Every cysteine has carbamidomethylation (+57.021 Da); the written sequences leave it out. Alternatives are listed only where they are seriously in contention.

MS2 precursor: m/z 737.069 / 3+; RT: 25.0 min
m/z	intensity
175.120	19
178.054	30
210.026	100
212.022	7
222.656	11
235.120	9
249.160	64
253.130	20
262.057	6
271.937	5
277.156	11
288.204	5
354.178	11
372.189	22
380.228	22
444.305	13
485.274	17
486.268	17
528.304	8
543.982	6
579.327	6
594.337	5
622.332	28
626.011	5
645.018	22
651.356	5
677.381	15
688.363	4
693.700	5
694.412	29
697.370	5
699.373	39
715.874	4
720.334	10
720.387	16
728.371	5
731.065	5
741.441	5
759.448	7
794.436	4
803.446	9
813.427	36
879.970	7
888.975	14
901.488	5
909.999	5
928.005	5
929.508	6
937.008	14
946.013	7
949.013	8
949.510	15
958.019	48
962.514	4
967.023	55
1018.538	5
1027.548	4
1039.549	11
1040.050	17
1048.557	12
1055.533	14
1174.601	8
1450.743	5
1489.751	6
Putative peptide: LYGGGGVLVHREPDTVDRLR
Match confidence: almost certain, 99%
Mods: none
Chemical formula: C96H157N31O29
Calculated monoisotopic mass: 2208.1763 Da
Share of listed intensity explained: 45%
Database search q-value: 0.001
Source protein: DUF1207 domain-containing protein (NITINOP_0657, A0A0S4KQQ6)
Protein positions: 203-222
Precursor neutral mass: 2208.185 Da
Order not fixed by the main ion series: G5-V7, L8-V9, H10-E12, P13-D14, T15-D17
Annotation:
* 175.120 = y1
* 222.656 = y3++
* 249.160 = a2
* 277.156 = b2
* 288.204 = y2
* 380.228 = y6++
* 444.305 = y3
* 486.268 = y8++
* 626.011 = y17+++
* 645.018 = y18+++
* 688.363 = y11-H2O++
* 697.370 = y11++
* 699.373 = y19+++
* 731.065 = precursor-H2O+++
* 741.441 = y6-H2O
* 759.448 = y6
* 794.436 = y13-H2O++
* 803.446 = y13++
* 901.488 = y16-NH3++
* 909.999 = y16++
* 929.508 = y17-H2O++
* 958.019 = y18-H2O++
* 967.023 = y18++
* 1039.549 = y19-H2O++
* 1040.050 = y19-NH3++
* 1048.557 = y19++
* 1450.743 = b14

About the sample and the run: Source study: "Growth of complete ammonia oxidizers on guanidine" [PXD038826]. Sampled organism(s): Candidatus Nitrospira inopinata. Proteolysis was carried out with trypsin. Mass spectrometer Q Exactive HF, fragmentation HCD.